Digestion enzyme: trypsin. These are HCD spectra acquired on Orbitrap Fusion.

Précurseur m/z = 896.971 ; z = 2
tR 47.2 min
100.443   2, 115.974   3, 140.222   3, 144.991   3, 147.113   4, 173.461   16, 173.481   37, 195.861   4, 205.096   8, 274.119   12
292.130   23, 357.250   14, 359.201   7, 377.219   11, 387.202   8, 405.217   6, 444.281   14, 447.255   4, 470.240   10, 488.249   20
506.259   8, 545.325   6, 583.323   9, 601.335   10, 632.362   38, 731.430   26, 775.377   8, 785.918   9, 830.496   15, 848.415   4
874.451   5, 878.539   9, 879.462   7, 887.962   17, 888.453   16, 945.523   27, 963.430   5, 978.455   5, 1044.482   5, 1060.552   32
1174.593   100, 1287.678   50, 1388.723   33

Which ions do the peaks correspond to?
1174.59  y11
1287.68  y12
632.36  y6
1388.72  y13
1060.55  y10
945.52  y9
731.43  y7
292.13  b3
488.25  b5-H2O
887.96  precursor-H2O++
888.45  precursor-NH3++
830.50  y8
444.28  y4
357.25  y3
274.12  b3-H2O
377.22  a4
601.34  b6-H2O
785.92  y15-H2O++
506.26  b5
387.20  b4-H2O
205.10  b2
545.33  y5
405.22  b4
963.43  b9
848.42  b8
147.11  y1

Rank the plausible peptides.
- FGSLTLNDDVVSTSPIK | very high, 99%

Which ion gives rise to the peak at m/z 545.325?
m/z 545.325 = y5; the last 5 residues (TSPIK), charge 1+.